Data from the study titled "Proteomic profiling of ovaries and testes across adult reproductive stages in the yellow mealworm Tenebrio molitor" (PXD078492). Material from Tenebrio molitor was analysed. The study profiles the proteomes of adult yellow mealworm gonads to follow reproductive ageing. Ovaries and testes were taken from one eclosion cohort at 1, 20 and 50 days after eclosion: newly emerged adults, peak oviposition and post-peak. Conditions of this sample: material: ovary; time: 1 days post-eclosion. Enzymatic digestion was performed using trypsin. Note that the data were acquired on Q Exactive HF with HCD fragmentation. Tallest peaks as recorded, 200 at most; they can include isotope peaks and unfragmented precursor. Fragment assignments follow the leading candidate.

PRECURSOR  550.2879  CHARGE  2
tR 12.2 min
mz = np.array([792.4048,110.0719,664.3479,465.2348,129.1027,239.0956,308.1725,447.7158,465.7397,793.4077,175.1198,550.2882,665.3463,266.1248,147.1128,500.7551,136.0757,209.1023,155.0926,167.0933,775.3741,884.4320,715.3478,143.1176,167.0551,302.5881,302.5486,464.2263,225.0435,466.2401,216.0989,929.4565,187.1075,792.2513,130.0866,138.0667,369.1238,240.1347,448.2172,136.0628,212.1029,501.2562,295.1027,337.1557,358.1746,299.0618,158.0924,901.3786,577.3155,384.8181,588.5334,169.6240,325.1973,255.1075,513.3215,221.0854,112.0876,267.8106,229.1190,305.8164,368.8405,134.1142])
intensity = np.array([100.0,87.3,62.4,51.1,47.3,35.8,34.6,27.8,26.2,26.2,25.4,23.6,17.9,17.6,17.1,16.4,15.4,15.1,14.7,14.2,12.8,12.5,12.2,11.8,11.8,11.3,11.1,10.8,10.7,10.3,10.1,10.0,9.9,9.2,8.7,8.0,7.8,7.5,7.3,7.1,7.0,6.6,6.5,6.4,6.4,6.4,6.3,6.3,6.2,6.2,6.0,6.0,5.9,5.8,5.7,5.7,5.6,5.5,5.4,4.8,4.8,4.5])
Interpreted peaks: 175.1198 -> y1 +R; 464.2263 -> y4 +SMA; 577.3155 -> y5 +I; 664.3479 -> y6 +S; 792.4048 -> y7 +Q; 929.4565 -> y8 +H; 465.2348 -> y8²⁺; 500.7551 -> y9²⁺ +A; 308.1725 -> b3 +VAH; 158.0924 -> y1-NH3; 775.3741 -> y7-NH3; 143.1176 -> a2; 550.2882 -> precursor²⁺; 209.1023 -> int. AH; 216.0989 -> int. QS; 266.1248 -> int. HQ; 466.2401 -> int. HQSI; 110.0719 -> imm(H); 112.0876 -> imm(R-NH3); 465.7397 -> y8²⁺ isotope; 501.2562 -> y9²⁺ isotope; 665.3463 -> y6 isotope; 793.4077 -> y7 isotope
Likeliest peptide: VAHQSISMAR [99%]
Modifications: none; Molecular formula: C45H78N16O14S; Precursor error: +0.8 ppm; Share of listed intensity explained: 59%; Protein match: glutathione transferase (GSTs2, A0A077D0C3); Position in protein: 61-70; Observed mass: 1098.561 Da